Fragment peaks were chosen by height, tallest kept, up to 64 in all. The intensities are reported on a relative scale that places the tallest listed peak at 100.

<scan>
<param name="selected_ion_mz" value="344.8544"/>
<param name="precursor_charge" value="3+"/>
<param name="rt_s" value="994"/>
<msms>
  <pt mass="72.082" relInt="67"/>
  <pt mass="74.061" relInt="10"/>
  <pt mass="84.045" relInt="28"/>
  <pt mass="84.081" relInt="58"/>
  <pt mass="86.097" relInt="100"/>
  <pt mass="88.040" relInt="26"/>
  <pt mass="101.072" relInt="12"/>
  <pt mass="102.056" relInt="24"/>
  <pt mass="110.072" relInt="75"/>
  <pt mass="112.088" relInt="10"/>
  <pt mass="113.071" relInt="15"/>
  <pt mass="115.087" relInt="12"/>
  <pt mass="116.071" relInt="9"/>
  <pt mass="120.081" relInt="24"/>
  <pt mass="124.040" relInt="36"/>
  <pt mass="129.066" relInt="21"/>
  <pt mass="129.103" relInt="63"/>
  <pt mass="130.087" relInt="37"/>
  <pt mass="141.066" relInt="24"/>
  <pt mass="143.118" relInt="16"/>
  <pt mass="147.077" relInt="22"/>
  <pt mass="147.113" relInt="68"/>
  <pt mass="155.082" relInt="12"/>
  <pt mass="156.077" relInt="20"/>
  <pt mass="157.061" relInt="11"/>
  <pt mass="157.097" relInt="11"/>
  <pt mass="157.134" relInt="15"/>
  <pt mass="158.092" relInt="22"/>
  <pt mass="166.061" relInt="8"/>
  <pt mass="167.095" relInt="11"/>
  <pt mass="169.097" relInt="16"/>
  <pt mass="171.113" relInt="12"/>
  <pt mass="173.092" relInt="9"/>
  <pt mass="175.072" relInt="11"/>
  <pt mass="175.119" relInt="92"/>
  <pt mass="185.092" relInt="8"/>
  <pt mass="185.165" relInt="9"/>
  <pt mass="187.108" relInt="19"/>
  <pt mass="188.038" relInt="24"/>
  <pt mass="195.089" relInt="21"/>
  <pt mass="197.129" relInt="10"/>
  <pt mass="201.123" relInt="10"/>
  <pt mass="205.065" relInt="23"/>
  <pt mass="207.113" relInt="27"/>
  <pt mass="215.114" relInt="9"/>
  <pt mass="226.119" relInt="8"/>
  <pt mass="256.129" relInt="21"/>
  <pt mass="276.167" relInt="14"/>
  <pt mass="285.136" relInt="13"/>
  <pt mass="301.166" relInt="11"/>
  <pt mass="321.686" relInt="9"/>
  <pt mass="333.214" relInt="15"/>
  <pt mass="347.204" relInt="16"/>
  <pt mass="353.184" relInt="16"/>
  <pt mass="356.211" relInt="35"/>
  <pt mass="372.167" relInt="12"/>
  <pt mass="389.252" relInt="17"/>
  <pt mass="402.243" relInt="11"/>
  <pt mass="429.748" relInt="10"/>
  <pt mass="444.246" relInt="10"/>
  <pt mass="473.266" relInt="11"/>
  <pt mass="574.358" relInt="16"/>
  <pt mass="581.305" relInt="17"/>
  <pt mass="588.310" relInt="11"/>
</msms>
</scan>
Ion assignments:
147.11	y1
74.06	y1(2+)
333.21	y2
574.36	y4
356.21	y5(2+)
429.75	y6(2+)
473.27	y7(2+)
175.07	b2
129.10	y1-18
130.09	y1-17
444.25	y3-17
157.06	b2-18
147.08	a2
372.17	internal-SFH
84.05	immonium Q-17
84.08	immonium K-17
86.10	immonium L/I
101.07	immonium Q
110.07	immonium H
120.08	immonium F
Likeliest peptide: SSFHIQK[+58.0055]K (0.75); else something else (0.25)
Observed mass: 1031.541 Da

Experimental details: Organisms in this study: Caenorhabditis elegans and Homo sapiens. Enzyme used for proteolysis: trypsin. MS instrument: Q Exactive HF | fragmentation: HCD.